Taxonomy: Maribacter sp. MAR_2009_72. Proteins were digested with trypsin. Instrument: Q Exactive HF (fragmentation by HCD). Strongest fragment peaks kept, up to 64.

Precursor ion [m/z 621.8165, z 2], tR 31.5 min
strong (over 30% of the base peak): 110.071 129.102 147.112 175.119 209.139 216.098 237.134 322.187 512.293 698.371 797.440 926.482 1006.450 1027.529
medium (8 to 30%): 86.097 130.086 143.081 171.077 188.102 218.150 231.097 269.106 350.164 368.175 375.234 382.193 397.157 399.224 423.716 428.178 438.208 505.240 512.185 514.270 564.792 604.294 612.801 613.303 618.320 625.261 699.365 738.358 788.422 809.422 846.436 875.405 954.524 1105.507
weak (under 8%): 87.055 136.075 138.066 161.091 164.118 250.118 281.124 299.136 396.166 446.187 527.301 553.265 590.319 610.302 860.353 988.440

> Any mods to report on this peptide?
No modification to report.

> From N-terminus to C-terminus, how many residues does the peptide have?
Length: 10 residues.

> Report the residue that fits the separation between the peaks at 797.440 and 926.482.
The gap equals 129.042 and corresponds to glutamate (E), which has a residue mass of 129.043.

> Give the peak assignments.
| m/z | ion |
|---|---|
| 175.119 | y1+ |
| 375.234 | y3+ |
| 512.293 | y4+ |
| 698.371 | y5+ |
| 797.440 | y6+ |
| 399.224 | y6++ |
| 926.482 | y7+ |
| 1027.529 | y8+ |
| 514.270 | y8++ |
| 564.792 | y9++ |
| 216.098 | b2+ |
| 446.187 | b4+ |
| 299.136 | b3-H2O+ |
| 428.178 | b4-H2O+ |
| 87.055 | a1+ |
| 188.102 | a2+ |
| 613.303 | p-NH3++ |
| 86.097 | imm(L/I) |
| 110.071 | imm(H) |

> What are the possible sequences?
NTTEVWHSIR (high, 99%)

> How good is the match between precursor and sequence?
Using the theoretical m/z of 621.8149, one obtains an error of +2.5 ppm.

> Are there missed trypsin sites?
None.

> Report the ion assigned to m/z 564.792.
m/z 564.792 is identified as y9++, representing the last 9 residues (TTEVWHSIR), charge 2+.